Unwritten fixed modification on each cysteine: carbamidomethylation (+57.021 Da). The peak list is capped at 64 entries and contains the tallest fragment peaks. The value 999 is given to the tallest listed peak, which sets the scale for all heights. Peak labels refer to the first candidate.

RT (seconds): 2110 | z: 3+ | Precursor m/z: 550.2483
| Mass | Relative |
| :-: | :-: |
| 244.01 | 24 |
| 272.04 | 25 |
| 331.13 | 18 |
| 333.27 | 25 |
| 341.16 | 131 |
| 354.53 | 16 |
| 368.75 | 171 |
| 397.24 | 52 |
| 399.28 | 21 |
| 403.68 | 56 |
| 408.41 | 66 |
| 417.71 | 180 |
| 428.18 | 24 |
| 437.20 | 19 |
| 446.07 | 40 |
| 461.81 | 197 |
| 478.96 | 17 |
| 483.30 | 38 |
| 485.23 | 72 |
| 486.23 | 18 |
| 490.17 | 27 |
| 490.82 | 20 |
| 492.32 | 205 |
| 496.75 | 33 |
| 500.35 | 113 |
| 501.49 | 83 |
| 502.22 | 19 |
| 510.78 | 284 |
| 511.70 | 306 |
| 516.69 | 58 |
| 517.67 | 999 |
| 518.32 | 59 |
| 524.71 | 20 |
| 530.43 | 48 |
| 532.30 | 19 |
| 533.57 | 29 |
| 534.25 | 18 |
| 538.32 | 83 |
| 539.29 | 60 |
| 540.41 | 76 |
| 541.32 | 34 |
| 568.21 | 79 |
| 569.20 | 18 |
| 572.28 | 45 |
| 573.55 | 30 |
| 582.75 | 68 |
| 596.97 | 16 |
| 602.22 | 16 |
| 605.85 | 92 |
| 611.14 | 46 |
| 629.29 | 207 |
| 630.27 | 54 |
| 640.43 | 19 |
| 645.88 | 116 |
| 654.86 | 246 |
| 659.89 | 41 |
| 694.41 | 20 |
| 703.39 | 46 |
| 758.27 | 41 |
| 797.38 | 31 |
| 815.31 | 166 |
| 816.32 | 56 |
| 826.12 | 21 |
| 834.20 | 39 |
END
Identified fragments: 341.16: y3, 572.28: y6, 629.29: y7, 758.27: y8, 815.31: y9, 492.32: y11 2+, 659.89: y14 2+, 331.13: b3, 417.71: b8 2+, 510.78: b10 2+, 797.38: y9-H2O, 568.21: b6-H3PO4, 333.27: b7-H3PO4 2+, 368.75: b8-H3PO4 2+, 397.24: b9-H3PO4 2+, 461.81: b10-H3PO4 2+, 490.17: b11-H3PO4 2+, 605.85: b14-H3PO4 2+, 645.88: b14-H2O 2+, 517.67: p-H3PO4 3+, 569.20: b6-H3PO4 13C, 630.27: y7 13C
First choice: SRSPGT[+79.9663]PAGEGSGSPPK, moderate, 65% / SRS[+79.9663]PGTPAGEGSGSPPK, very low, 25% / S[+79.9663]RSPGTPAGEGSGSPPK, very low, 5%
The site of the modification is ambiguous.
Protein: Alpha-adducin (Add1, Q9QYC0) | Location: 353-369

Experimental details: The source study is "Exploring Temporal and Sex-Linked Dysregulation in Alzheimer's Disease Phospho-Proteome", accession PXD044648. The sample comes from Mus musculus. Sample details: material: hippocampus; time: 9 months of age; extract: TiO2-enriched phosphopeptides. Protease used: trypsin. Fragmentation by CID; spectra measured on LTQ Orbitrap Elite. Fragment masses are of low resolution, good to about 0.5 m/z.